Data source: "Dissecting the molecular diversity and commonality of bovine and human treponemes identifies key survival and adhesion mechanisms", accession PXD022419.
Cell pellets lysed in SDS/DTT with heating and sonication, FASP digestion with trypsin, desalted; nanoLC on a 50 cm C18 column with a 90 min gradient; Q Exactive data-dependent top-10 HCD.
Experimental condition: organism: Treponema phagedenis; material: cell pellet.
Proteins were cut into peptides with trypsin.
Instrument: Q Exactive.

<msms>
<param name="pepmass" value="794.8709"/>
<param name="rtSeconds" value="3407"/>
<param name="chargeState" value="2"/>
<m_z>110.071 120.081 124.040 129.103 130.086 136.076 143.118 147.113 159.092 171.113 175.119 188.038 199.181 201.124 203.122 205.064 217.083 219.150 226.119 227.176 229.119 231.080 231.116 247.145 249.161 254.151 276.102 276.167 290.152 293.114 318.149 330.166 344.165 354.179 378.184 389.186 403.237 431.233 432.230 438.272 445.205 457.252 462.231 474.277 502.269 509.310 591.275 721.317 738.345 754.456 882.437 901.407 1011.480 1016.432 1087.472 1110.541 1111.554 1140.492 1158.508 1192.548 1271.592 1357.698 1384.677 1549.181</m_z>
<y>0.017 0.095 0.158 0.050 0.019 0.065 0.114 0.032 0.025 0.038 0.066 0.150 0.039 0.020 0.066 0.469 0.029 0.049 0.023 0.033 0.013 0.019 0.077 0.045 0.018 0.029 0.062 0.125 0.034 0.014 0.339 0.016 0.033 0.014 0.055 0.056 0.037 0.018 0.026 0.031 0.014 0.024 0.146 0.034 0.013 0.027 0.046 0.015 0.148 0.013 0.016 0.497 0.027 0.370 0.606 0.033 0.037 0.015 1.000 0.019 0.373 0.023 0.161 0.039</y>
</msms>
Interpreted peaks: y1 +R at 175.12, y2 +T at 276.17, y4 +GE at 462.23, y5 +E at 591.28, y6 +F at 738.35, y7 +Y at 901.41, y8 +D at 1016.43, y9 +A at 1087.47, y10 +A at 1158.51, y11 +L at 1271.59, y12 +L at 1384.68, b2 +GM(ox) at 205.06, b3 +L at 318.15, b4 +L at 431.23, b5 +A at 502.27, y4-NH3 at 445.21, y6-NH3 at 721.32, y10-H2O at 1140.49, b3-CH4SO at 254.15, b5-CH4SO at 438.27, b6-CH4SO at 509.31, a3 at 290.15, a4 at 403.24, a5 at 474.28, int(LL-CO) at 199.18, int(LL) at 227.18, immonium F at 120.08, immonium Y at 136.08
Possible peptides:
1. GM(ox)LLAADYFEGETR	very high, 99%
Mods: oxidation on M2; Molecular formula: C69H105N17O24S; Explained intensity: 77%; Backbone bonds with an ion: 11 of 13; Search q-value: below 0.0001; Order not fixed by the main ion series: G1-M2, G11-E12